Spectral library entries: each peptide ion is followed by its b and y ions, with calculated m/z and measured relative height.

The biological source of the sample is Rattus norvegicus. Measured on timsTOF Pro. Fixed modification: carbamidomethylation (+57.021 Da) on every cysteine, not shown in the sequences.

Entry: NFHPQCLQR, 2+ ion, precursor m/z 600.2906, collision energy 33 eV
303.178,75 "y2"
399.178,100 "b3"
576.292,80 "y4"
624.289,57 "b5"
704.351,41 "y5"
801.404,67 "y6"
938.463,56 "y7"

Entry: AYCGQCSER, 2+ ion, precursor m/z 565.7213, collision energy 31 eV
391.194,100 "y3"
395.138,50 "b3"
551.224,63 "y4"
679.283,33 "y5"
736.304,92 "y6"
740.249,45 "b6"
896.335,49 "y7"

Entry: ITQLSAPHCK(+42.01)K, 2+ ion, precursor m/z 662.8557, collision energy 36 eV
317.218,45 "y2"
343.198,53 "b3"
456.282,47 "b4"
477.249,41 "y3"
543.314,38 "b5"
614.308,53 "y4"
614.351,51 "b6"
711.361,100 "y5"
711.404,30 "b7"
782.398,18 "y6"
848.462,29 "b8"
869.430,81 "y7"
982.514,43 "y8"
1008.493,24 "b9"
1110.572,37 "y9"
1178.599,23 "b10"
1211.620,6 "y10"

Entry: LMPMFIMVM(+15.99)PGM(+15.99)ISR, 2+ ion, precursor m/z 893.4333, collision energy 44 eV
342.185,100 "b3"
620.294,48 "b5"
676.345,62 "y6"
823.380,85 "y7"
922.448,40 "y8"
1053.489,28 "y9"
1166.573,94 "y10"

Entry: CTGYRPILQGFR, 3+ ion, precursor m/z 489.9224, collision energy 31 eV
322.187,31 "y2"
368.166,25 "b6 2+"
379.209,33 "y3"
493.798,30 "y8 2+"
507.267,35 "y4"
575.330,29 "y9 2+"
603.841,100 "y10 2+"
620.352,22 "y5"
638.271,20 "b5"
654.365,85 "y11 2+"
733.436,47 "y6"
830.488,17 "y7"
848.408,8 "b7"
986.589,16 "y8"

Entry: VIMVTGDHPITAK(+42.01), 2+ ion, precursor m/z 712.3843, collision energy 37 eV
213.160,43 "b2"
260.160,39 "y2"
344.200,92 "b3"
361.208,100 "y3"
443.269,52 "b4"
544.316,70 "b5"
571.345,58 "y5"
601.338,50 "b6"
708.404,62 "y6"
823.431,39 "y7"
853.424,40 "b8"
880.452,20 "y8"
981.500,99 "y9"
1063.560,38 "b10"
1080.568,40 "y10"
1164.608,7 "b11"
1211.609,53 "y11"
1235.645,54 "b12"

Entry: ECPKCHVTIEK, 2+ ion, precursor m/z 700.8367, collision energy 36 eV
276.155,33 "y2"
490.287,100 "y4"
812.318,63 "b6"
886.445,50 "y7"
911.386,88 "b7"
1012.434,65 "b8"
1111.593,12 "y9"

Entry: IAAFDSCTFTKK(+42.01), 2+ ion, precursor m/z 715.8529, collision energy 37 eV
256.166,66 "b3"
317.218,48 "y2"
403.234,57 "b4"
418.266,45 "y3"
518.261,44 "b5"
565.334,48 "y4"
605.293,60 "b6"
666.382,67 "y5"
765.324,46 "b7"
826.413,45 "y6"
866.371,100 "b8"
913.445,80 "y7"
1028.472,44 "y8"
1175.540,37 "y9"
1246.577,39 "y10"
1317.614,38 "y11"